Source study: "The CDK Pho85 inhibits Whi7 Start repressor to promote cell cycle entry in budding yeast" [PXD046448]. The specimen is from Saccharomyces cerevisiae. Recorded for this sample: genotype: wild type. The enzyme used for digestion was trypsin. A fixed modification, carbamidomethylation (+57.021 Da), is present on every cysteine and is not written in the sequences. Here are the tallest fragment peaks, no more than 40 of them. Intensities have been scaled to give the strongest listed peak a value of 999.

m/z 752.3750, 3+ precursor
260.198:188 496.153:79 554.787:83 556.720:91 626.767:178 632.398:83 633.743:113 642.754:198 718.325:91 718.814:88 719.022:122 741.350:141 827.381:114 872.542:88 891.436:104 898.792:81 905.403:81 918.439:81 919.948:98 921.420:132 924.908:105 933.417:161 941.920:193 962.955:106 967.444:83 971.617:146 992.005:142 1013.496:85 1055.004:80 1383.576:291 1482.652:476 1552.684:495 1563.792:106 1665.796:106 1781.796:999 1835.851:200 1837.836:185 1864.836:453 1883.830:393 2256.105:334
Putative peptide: TQSTQENSLQEVVAIDTLLK with a calcium ion in place of two protons (+37.947 Da) (unlocalised)
Match probability: 40%
Other possibilities: none of these, probability 60%
Annotation:
260.198 188 y2
496.153 79 unknown
554.787 83 unknown
556.720 91 unknown
626.767 178 unknown
632.398 83 unknown
633.743 113 unknown
642.754 198 unknown
718.325 91 unknown
718.814 88 unknown
719.022 122 unknown
741.350 141 unknown
827.381 114 unknown
872.542 88 y8
891.436 104 unknown
898.792 81 unknown
905.403 81 unknown
918.439 81 unknown
919.948 98 unknown
921.420 132 unknown
924.908 105 unknown
933.417 161 unknown
941.920 193 unknown
962.955 106 unknown
967.444 83 unknown
971.617 146 y9
992.005 142 unknown
1013.496 85 y18²⁺
1055.004 80 unknown
1383.576 291 b12
1482.652 476 b13
1552.684 495 unknown
1563.792 106 y14-NH3
1665.796 106 unknown
1781.796 999 b16
1835.851 200 unknown
1837.836 185 unknown
1864.836 453 b17-H2O
1883.830 393 unknown
2256.105 334 unknown